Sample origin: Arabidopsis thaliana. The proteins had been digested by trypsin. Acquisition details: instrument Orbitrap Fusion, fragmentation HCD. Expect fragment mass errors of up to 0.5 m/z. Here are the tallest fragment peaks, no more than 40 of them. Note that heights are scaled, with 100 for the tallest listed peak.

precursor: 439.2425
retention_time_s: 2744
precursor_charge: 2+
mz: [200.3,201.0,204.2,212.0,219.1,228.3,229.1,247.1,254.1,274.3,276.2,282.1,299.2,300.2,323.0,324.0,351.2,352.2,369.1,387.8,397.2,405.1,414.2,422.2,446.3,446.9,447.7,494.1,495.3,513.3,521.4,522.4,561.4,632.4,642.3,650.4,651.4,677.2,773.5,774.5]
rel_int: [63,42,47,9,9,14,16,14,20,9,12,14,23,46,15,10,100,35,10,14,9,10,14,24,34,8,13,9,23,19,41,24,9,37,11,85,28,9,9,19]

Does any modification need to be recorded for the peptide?
Modifications to report: none.

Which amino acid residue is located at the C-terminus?
The residue is lysine (K).

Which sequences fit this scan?
NIEAVFGK, probability 0.90

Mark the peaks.
  204.2 y2 +GK
  351.2 y3 +F
  521.4 y5 +AV
  650.4 y6 +E
  228.3 b2 +NI
  200.3 a2
  352.2 y3+i
  651.4 y6+i

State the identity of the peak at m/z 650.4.
m/z 650.4 is y6: the last 6 residues (EAVFGK), charge 1+.